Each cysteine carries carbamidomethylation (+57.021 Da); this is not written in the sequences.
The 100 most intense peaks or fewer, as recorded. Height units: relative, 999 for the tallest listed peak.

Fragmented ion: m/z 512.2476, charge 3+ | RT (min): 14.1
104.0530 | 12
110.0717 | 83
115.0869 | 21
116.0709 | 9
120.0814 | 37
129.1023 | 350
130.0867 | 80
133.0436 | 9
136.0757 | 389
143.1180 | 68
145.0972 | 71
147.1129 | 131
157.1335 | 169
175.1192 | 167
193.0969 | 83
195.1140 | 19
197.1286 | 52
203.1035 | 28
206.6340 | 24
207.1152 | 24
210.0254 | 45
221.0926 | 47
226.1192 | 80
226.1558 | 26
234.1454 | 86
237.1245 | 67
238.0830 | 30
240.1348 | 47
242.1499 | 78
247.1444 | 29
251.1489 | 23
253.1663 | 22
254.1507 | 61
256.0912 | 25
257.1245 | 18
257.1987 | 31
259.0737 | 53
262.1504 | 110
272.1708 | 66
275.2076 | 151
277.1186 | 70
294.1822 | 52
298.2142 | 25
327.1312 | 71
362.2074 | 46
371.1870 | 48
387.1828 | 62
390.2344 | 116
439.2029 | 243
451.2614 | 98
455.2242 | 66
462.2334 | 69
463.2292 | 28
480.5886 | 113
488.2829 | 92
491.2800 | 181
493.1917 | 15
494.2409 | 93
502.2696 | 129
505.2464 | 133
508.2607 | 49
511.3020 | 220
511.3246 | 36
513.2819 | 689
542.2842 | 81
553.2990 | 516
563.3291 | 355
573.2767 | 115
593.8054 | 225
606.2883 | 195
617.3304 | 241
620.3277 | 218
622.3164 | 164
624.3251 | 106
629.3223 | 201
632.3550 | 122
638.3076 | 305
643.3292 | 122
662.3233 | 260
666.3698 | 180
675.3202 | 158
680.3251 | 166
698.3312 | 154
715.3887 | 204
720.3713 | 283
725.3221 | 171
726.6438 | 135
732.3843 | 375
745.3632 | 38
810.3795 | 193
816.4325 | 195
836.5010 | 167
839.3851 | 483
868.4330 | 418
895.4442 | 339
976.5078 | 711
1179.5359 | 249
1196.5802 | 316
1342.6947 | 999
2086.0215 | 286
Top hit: MKYPM(ox)DSIYDKK
How sure: likely
Runners-up: M(ox)KYPMDSIYDKK, unlikely
Too few site-determining ions to place the modification firmly.
Neutral mass: 1533.721 Da
Ions assigned, assuming the first:
104.0530 M immonium
129.1023 y1-H2O
130.0867 y1-NH3
136.0757 Y immonium
147.1129 y1
203.1035 b3-H2O++
257.1987 y2-H2O
275.2076 y2
390.2344 y3
553.2990 y4
638.3076 y10++
868.4330 y7

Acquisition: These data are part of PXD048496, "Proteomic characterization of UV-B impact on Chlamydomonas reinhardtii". Biological source: Chlamydomonas reinhardtii. Sample details: material: cells, membrane-enriched pellet; treatment: UV-B; time: 16 h; medium: High Salt Medium. Digested with trypsin. The instrument was Q Exactive HF.